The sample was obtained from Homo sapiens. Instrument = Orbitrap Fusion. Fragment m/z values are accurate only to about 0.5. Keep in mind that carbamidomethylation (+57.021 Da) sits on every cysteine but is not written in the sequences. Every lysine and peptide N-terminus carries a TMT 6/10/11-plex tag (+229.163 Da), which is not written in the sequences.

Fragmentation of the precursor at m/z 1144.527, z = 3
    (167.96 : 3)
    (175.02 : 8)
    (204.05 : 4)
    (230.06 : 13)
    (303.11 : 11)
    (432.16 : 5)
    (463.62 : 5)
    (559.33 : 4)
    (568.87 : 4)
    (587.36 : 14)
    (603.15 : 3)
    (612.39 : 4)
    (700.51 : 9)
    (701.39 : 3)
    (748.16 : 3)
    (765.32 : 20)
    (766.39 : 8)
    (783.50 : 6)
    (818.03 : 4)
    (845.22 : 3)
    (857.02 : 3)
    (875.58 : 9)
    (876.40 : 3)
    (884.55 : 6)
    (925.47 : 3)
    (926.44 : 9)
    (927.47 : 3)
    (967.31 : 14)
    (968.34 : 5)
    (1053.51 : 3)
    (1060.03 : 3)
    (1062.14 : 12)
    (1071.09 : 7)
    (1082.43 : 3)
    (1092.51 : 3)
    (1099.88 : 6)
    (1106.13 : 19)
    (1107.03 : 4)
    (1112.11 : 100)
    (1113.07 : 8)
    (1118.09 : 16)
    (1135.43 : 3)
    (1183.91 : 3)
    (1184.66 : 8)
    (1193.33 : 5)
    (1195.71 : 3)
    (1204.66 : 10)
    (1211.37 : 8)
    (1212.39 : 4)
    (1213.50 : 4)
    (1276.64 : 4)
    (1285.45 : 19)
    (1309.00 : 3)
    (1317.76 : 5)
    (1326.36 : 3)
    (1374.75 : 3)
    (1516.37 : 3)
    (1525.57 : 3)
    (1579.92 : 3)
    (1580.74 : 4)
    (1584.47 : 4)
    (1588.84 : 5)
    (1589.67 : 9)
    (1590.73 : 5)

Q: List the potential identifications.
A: KLPEPLSWRS[+79.9663]DEEDEDSDFGEEQR (95%) / KLPEPLS[+79.9663]WRSDEEDEDSDFGEEQR (5%)
Localization is not certain.

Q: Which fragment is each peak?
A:
- 175.02: y1
- 303.11: y2
- 432.16: y3
- 559.33: a1
- 568.87: b6(2+)
- 587.36: b1
- 612.39: b7(2+)
- 700.51: b2
- 701.39: b2 isotope
- 748.16: y6-NH3
- 765.32: y6
- 766.39: y6 isotope
- 783.50: b9(2+)
- 818.03: b10-H3PO4(2+)
- 875.58: b11-H3PO4(2+)
- 926.44: b4
- 927.47: b4 isotope
- 967.31: y8
- 968.34: y8 isotope
- 1053.51: b13(2+)
- 1062.14: b14-H3PO4(2+)
- 1082.43: y9
- 1112.11: parent-H3PO4(3+)
- 1183.91: b16-H3PO4(2+)
- 1193.33: y10-H2O
- 1204.66: y20-H3PO4(2+) or y19(2+)
- 1211.37: y10
- 1212.39: y10 isotope
- 1276.64: b17(2+)
- 1285.45: b18-H3PO4(2+)
- 1309.00: y21-H2O(2+)
- 1326.36: y11
- 1516.37: b22-H3PO4(2+)
- 1580.74: b23-H3PO4(2+)
- 1584.47: y13